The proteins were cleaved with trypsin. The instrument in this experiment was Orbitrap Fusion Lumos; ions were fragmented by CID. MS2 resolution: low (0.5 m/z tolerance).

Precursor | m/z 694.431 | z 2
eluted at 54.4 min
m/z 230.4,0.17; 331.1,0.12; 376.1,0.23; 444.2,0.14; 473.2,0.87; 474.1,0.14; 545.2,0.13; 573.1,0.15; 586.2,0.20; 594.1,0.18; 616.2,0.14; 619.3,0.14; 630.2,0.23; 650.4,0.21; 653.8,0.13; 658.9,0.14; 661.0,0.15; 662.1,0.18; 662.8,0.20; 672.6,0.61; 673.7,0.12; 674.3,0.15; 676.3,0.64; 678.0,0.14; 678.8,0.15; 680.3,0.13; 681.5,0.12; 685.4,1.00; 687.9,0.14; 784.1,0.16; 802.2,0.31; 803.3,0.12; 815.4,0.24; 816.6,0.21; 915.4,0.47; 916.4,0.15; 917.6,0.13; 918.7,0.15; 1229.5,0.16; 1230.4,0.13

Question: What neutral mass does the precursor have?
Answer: Neutral mass = 2 × (m/z − 1.00728) = 1386.847 Da.

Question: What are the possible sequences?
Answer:
* (tmt)-ETITQIPK(tmt) | 95%

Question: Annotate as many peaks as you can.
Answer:
a1 331.1
y1 376.1
y2 473.2
y2 isotope 474.1
a3 545.2
b3 573.1
y3 586.2
b4 674.3
prec-H2O^2+ 685.4
b5 802.2
b5 isotope 803.3
y5 815.4
b6 915.4
b6 isotope 916.4

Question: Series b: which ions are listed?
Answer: b3, b4, b5 and b6.

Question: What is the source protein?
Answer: CWF19-like protein 2 (CWF19L2, Q2TBE0), residues 527 to 534.

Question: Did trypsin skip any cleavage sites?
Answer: No.